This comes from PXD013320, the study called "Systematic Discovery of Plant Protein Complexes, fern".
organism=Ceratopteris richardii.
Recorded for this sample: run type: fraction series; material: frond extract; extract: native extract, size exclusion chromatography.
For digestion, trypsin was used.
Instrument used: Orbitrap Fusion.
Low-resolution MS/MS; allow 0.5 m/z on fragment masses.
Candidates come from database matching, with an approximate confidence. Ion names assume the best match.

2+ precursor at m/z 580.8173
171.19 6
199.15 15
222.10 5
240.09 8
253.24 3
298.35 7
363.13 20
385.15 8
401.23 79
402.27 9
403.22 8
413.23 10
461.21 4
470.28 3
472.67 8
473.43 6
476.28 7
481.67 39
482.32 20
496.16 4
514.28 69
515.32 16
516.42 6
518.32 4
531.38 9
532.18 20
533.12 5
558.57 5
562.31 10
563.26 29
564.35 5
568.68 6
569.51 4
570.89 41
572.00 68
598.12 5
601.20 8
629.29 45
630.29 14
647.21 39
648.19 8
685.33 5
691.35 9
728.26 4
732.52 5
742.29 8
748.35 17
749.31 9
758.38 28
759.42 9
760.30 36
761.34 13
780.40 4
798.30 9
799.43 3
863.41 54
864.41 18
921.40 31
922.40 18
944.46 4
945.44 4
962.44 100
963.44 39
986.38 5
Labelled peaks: 171.19 -> a2, 199.15 -> b2, 363.13 -> y3, 385.15 -> a4, 413.23 -> b4, 470.28 -> b5, 472.67 -> y9-H2O^2+, 476.28 -> y4, 481.67 -> y9^2+, 531.38 -> y10^2+, 563.26 -> y5, 564.35 -> y5 M+1, 572.00 -> precursor-H2O^2+, 685.33 -> b7, 691.35 -> y6, 748.35 -> y7, 749.31 -> y7 M+1, 780.40 -> b8-H2O, 798.30 -> b8, 799.43 -> b8 M+1, 863.41 -> y8, 864.41 -> y8 M+1, 944.46 -> y9-H2O, 962.44 -> y9, 963.44 -> y9 M+1, 986.38 -> b10
What it could be:
1. VVVDGQSITSR - 99%
Molecular formula: C48H85N15O18
Theoretical neutral mass: 1159.6197 Da
Mass error: +0.3 ppm
Share of listed intensity explained: 45%
Organism: Ceratopteris richardii
Measured neutral mass: 1159.620 Da
Order not shown by the fragments: T9-S10